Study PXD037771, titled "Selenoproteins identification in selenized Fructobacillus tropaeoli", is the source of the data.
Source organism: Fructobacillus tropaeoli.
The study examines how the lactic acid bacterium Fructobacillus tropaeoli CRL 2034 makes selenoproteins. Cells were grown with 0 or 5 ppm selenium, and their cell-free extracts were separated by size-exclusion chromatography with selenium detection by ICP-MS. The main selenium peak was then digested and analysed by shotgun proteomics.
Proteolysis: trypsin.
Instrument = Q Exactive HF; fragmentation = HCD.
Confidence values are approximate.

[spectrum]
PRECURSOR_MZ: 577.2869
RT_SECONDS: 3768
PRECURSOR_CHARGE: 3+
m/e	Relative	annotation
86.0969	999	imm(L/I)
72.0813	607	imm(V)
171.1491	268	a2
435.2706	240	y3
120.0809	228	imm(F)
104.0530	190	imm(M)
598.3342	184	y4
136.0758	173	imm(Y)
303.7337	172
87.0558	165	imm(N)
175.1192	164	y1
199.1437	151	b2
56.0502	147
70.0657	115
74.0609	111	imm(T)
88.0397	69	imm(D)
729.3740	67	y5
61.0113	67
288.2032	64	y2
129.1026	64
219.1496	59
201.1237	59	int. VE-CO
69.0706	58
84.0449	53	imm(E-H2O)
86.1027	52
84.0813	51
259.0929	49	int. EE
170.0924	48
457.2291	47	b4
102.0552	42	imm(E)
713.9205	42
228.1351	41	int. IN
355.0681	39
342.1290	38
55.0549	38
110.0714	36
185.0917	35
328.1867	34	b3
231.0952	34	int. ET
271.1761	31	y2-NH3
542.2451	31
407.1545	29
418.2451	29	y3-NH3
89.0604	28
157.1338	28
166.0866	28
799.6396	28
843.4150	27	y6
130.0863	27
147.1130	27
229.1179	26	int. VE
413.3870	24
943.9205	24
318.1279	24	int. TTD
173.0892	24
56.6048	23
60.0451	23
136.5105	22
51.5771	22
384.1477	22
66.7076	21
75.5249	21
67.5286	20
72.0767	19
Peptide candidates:
* VVEETTDINMYFIR	99%
Mods: none
Molecular formula: C77H120N18O25S
Mass error: -0.2 ppm
Species: Fructobacillus tropaeoli
Neutral mass: 1728.839 Da
Stretches of unproven order: T5-I8